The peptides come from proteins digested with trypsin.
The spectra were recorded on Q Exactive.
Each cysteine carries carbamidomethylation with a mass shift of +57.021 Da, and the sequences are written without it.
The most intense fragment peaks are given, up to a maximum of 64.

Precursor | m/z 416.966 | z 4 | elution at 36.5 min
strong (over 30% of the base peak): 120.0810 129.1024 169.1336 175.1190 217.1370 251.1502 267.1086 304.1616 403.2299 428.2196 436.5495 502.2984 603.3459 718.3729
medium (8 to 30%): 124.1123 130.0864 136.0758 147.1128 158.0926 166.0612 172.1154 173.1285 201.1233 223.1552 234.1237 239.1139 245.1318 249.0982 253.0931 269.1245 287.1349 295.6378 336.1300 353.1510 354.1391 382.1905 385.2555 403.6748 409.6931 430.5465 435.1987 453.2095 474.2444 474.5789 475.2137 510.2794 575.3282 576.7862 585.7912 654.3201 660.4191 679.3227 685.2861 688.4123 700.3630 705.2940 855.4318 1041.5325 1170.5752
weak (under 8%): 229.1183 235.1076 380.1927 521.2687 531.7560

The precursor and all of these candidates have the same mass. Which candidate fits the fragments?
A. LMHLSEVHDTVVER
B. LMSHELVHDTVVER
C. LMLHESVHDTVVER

LMLHESVHDTVVER, choice C.

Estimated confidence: 99%
Assigned peaks:
175.1190 → y1
304.1616 → y2
403.2299 → y3
502.2984 → y4
603.3459 → y5
718.3729 → y6
855.4318 → y7
428.2196 → y7^2+
1041.5325 → y9
521.2687 → y9^2+
1170.5752 → y10
585.7912 → y10^2+
654.3201 → y11^2+
436.5495 → y11^3+
245.1318 → b2
474.2444 → b8^2+
531.7560 → b9^2+
158.0926 → y1-17
287.1349 → y2-17
700.3630 → y6-18
576.7862 → y10-18^2+
217.1370 → a2
173.1285 → internal-TV-28
201.1233 → internal-TV
223.1552 → internal-LH-28
229.1183 → internal-VE
239.1139 → internal-HE-28
249.0982 → internal-HE-18
251.1502 → internal-LH
253.0931 → internal-HD
267.1086 → internal-HE
336.1300 → internal-HES-18
354.1391 → internal-HES
380.1927 → internal-LHE
382.1905 → internal-MLH
453.2095 → internal-HESV